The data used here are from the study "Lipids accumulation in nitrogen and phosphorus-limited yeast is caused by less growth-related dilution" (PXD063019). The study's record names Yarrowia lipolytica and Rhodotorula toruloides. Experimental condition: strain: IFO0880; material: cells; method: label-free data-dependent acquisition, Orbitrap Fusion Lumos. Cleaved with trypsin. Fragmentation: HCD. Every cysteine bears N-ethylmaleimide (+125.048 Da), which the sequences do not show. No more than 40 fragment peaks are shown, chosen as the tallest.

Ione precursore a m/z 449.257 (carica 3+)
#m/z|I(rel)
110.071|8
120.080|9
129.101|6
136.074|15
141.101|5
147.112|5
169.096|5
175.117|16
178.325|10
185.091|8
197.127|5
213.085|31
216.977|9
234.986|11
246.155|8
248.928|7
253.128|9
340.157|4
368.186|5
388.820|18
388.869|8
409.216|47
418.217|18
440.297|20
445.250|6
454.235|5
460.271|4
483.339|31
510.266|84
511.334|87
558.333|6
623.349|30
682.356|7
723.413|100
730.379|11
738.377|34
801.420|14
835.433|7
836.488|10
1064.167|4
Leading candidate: RILGAPDITYAR
Estimated probability: 99%
Alternatives: none
Chemical formula: C60H100N18O17 | Calculated mass: 1344.7514 Da | Intensity explained: 76% | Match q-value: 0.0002 | Measured neutral mass: 1344.749 Da
Fragment annotation: imm. Y at 136.074, internal-AP-CO at 141.101, internal-AP at 169.096, y1 at 175.117, internal-PD-CO at 185.091, internal-PD at 213.085, y2 at 246.155, y3 at 409.216, y7²⁺ at 418.217, b4 at 440.297, b9-H2O²⁺ at 460.271, a5 at 483.339, y4 at 510.266, b5 at 511.334, y5 at 623.349, b7 at 723.413, y6 at 738.377, y7 at 835.433